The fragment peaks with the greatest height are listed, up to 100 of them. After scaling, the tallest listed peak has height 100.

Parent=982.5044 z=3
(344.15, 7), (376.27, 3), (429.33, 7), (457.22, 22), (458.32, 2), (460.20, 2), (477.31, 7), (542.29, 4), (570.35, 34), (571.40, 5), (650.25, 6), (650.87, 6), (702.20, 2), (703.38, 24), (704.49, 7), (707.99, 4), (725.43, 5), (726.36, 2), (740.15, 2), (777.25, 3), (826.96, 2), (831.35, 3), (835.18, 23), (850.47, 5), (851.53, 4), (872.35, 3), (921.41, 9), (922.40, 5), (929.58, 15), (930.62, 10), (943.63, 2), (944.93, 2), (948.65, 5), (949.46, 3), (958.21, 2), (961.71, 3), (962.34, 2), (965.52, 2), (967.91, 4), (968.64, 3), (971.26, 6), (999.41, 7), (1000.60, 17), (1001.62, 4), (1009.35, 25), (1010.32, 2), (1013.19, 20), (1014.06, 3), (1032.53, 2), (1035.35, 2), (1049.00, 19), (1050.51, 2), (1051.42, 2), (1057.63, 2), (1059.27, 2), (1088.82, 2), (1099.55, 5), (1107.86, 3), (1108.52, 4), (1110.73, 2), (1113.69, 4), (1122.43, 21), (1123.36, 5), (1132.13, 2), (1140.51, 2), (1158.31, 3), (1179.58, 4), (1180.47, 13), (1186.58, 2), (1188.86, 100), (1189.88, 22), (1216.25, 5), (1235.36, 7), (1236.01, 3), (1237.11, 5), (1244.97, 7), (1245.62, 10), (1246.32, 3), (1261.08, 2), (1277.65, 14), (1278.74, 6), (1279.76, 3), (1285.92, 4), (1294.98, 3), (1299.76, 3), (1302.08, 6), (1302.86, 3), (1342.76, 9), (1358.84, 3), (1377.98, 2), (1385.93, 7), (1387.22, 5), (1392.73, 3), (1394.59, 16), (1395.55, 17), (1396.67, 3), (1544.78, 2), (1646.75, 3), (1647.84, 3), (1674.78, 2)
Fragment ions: nothing assigned
Proposed peptide: unassigned
Neutral mass: 2944.491 Da

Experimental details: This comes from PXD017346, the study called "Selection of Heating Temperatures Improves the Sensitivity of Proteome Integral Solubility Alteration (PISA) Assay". Sample origin: Homo sapiens. The sample: material: cell line lysate. The sample was digested using trypsin. How were the spectra acquired? On Orbitrap Fusion, using CID. Fragment tolerance: 0.5 m/z.